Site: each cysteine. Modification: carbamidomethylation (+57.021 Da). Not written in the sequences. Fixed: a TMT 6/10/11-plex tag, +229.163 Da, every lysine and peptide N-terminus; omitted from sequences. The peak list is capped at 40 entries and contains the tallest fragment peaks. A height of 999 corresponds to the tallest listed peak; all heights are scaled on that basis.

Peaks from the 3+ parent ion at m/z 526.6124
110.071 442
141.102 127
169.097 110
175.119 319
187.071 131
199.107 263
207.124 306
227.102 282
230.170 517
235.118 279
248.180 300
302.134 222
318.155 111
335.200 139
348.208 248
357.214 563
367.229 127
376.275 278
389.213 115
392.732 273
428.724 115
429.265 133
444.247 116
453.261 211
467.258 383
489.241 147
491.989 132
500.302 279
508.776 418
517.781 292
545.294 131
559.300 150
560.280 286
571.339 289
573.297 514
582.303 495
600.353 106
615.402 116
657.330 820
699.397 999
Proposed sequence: QAAAQPHTEIPEG
Confidence: 90%
Also possible: none
Formula: C65[13C]4H109N18[15N]O23; Calculated monoisotopic mass: 1576.8048 Da; Precursor error: +6.7 ppm; Share of listed intensity explained: 55%; Protein: Microtubule-associated protein tau (MAPT, P10636); Organism: Homo sapiens; Measured neutral mass: 1576.815 Da; Termini: one end was not made by the enzyme; Residues whose order the peaks leave open: Q1-A2, P6-H7, P11-G13
Peak identities: 110.07 (imm. H); 187.07 (y2-18); 199.11 (int PE-28); 207.12 (int PH-28); 227.10 (int PE); 230.17 (cleaved tag); 235.12 (int PH); 302.13 (y3); 429.27 (b2); 467.26 (b7^2); 500.30 (b3); 508.78 (b8-18^2); 517.78 (b8^2); 571.34 (b4); 573.30 (b9-18^2); 582.30 (b9^2); 699.40 (b5)

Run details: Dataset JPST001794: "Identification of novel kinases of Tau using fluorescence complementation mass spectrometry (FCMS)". This sample is of Homo sapiens origin. Experimental condition: treatment: in vitro phosphorylation by ZAP70. Protease for the digest: trypsin.